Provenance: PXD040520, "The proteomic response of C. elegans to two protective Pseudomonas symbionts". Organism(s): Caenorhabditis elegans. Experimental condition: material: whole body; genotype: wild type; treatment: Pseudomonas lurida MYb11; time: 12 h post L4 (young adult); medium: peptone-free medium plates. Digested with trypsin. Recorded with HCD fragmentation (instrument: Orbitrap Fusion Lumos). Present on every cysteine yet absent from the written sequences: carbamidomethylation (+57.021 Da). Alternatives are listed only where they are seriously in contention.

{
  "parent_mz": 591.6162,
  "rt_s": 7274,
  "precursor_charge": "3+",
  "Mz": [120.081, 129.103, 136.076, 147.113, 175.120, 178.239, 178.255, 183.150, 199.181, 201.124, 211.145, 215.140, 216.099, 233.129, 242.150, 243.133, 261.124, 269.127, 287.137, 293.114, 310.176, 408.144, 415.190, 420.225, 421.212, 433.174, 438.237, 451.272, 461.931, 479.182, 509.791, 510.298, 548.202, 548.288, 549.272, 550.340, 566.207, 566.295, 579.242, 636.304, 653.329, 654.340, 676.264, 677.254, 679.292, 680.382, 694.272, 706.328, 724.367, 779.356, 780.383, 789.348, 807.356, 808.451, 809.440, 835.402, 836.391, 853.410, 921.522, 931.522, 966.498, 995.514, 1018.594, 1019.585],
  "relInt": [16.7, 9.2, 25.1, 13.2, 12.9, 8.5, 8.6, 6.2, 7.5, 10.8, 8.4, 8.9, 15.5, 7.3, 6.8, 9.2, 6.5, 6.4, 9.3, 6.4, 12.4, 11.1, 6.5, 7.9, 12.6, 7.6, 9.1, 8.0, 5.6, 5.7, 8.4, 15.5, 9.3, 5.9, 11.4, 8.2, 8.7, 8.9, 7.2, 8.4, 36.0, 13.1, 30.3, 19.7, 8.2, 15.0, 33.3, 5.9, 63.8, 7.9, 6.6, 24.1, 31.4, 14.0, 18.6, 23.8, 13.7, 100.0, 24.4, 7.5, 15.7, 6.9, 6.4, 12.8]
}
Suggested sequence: QSAYEDLIEASQQYK (0.99)
Elemental formula: C77H117N19O29
Calculated monoisotopic mass: 1771.8265 Da
Matched intensity: 64%
Backbone bonds with an ion: 12 of 14
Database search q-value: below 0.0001
Species: Caenorhabditis elegans
Measured neutral mass: 1771.827 Da
Order not fixed by the main ion series: Q1-S2, Y4-E5
Fragment assignments: y7 at 853.410; y6 at 724.367; y5 at 653.329; b6 at 694.272; b7 at 807.356; b6-H2O at 676.264; imm Y at 136.076; b7-H2O at 789.348; y7-H2O at 835.402; y8 at 966.498; b2 at 216.099; y7-NH3 at 836.391; y1 at 147.113; y3-NH3 at 421.212; y2 at 310.176; y4-NH3 at 549.272; int. YED at 408.144; b3 at 287.137; int. IE at 243.133; y1-H2O at 129.103; y3 at 438.237; y4 at 566.295; int. IE-CO at 215.140; y5-NH3 at 636.304; a7 at 779.356; y3-H2O at 420.225; b4-NH3 at 433.174; b5 at 579.242; b3-H2O at 269.127; int. YE at 293.114; y4-H2O at 548.288; int. AYED at 479.182